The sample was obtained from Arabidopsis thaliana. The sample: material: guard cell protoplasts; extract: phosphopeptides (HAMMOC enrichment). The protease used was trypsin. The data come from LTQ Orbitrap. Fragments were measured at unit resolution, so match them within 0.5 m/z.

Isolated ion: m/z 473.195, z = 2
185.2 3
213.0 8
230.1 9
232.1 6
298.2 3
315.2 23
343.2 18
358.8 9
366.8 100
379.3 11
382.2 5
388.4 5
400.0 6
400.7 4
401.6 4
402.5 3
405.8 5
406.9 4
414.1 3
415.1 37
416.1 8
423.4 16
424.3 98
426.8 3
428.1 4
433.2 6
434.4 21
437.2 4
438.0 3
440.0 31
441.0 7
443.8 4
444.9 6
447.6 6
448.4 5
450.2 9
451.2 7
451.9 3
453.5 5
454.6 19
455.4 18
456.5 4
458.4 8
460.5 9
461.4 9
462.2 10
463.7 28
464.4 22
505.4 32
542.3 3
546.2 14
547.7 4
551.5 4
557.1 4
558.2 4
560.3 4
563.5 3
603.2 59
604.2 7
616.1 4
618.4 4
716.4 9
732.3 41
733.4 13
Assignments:
mz,ion
232.1,y2 +GR
379.3,y3 +F
546.2,y4 +S[Phospho]
603.2,y5 +G
716.4,y6 +L
358.8,y6++
230.1,b3 +GGD
343.2,b4 +L
505.4,y5-H3PO4
618.4,y6-H3PO4
382.2,b5-H2O
315.2,a4
424.3,parent-H3PO4++
464.4,parent-H2O++
604.2,y5 M+1
Best hit: GGDLGS[Phospho]FGR - 99%
PTMs: phosphorylation on S6
Theoretical neutral mass: 944.3753 Da
Share of listed intensity explained: 38%
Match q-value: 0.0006
Protein: Peptidyl-prolyl cis-trans isomerase Pin1 (PIN1, Q9SL42)
Residues: 75-83
Taxon: Arabidopsis thaliana
Residues the ladder does not order: G1-D3, G8-R9